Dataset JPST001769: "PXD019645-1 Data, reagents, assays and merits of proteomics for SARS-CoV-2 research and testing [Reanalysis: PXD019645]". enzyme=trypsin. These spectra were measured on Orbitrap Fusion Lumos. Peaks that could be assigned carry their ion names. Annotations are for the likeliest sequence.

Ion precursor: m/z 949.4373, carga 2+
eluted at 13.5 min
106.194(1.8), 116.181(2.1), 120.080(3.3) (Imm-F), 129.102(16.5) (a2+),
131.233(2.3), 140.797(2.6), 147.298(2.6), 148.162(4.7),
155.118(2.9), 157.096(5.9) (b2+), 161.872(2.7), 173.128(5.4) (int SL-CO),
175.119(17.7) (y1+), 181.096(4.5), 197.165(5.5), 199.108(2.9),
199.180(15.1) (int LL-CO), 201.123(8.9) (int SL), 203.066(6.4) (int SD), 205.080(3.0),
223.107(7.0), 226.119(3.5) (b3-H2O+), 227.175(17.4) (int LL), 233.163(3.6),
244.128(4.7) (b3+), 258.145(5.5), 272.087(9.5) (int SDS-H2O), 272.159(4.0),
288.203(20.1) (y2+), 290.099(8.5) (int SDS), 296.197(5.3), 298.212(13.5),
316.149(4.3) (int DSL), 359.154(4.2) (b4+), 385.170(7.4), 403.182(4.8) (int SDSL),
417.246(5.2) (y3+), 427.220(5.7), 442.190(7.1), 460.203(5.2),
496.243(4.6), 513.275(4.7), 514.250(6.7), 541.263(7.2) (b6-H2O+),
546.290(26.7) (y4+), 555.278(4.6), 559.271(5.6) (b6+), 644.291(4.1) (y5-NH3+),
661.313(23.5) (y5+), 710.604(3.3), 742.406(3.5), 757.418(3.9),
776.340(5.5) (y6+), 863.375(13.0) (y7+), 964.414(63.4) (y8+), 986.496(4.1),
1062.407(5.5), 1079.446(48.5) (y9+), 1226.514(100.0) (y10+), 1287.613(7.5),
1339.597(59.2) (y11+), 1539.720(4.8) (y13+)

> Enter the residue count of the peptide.
Its length is 17 residues.

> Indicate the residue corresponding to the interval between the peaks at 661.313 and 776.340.
They sit 115.027 apart, and that matches aspartate (D) (residue mass 115.027).

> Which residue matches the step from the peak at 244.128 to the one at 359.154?
The gap amounts to 115.026; the matching residue is aspartate (D) at residue mass 115.027.

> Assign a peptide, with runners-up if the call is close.
- GVSDSLLFDTSDDEELR, probability 99%

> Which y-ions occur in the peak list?
y1, y2, y3, y4, y5, y6, y7, y8, y9, y10, y11 and y13.

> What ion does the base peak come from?
At m/z 1226.514: y10+, corresponding to the last 10 residues (FDTSDDEELR), charge 1+.

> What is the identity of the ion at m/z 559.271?
m/z 559.271 = b6+; the first 6 residues (GVSDSL), charge 1+.

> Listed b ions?
b2, b3, b4 and b6.